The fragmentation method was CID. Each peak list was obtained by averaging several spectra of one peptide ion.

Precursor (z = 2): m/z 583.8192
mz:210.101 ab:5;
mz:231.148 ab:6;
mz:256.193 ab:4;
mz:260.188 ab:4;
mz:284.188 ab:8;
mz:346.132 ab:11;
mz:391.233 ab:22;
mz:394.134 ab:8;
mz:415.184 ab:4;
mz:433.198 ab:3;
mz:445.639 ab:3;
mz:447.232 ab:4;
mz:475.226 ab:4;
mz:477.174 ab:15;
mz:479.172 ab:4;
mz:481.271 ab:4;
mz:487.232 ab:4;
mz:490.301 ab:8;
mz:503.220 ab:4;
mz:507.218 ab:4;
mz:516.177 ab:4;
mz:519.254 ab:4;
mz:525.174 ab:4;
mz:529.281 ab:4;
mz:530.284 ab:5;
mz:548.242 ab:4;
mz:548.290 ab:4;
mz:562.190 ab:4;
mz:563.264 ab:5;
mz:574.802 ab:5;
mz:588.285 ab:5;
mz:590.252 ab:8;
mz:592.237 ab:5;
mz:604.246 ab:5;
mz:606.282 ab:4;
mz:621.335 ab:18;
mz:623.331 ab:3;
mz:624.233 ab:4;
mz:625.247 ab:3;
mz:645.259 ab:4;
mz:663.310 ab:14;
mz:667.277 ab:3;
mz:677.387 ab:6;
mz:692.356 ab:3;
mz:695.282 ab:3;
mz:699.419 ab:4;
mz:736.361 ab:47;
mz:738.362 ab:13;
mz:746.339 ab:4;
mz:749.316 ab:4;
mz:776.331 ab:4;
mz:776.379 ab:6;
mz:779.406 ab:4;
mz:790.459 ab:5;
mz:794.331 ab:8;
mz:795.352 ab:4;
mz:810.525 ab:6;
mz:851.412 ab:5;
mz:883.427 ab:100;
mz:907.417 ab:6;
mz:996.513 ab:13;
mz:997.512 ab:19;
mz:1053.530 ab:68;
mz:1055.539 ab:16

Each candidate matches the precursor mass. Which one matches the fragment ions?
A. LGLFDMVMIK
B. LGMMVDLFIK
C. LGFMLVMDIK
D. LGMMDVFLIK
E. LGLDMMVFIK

Answer: A
Matched b and y ions: 11 for A, 5 for B, 4 for C, 7 for D and 7 for E.

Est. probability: 99%
Assigned peaks: y7 at 883.427, y9 at 1053.530, y6 at 736.361, y3 at 391.233, y5 at 621.335, DMVM internal at 477.174, y8 at 996.513, DMV internal at 346.132, b3 at 284.188, y4 at 490.301, FDM internal at 394.134, b8 at 907.417, b7 at 776.379, p-H2O++ at 574.802, MVMI internal at 475.226, LFDM internal at 507.218, y2 at 260.188, a3 at 256.193, GLFD internal at 433.198